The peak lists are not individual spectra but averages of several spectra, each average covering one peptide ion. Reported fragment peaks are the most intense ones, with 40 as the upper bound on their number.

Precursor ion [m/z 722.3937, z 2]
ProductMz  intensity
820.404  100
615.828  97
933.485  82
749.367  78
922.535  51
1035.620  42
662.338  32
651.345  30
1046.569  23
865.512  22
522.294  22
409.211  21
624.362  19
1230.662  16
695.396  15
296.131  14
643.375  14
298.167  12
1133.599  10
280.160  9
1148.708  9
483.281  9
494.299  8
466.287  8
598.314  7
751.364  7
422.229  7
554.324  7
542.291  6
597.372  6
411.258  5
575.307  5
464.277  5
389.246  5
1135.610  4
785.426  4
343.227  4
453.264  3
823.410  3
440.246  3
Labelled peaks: y8 820.404, y12 2+ 615.828, y9 933.485, y7 749.367, y6 662.338, y13 2+ 651.345, y10 1046.569, b7 624.362, y12 1230.662, b8 695.396, int(PSL) 298.167, y11 1133.599, int(PSL-H2O) 280.160, int(PSLL) 411.258, y5 575.307, y3 389.246
Proposed peptide: AAAPSLLASSADTLR, 99%
Elemental formula: C61H106N18O22

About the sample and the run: Origin (species): Zea mays. Fragmentation technique: CID.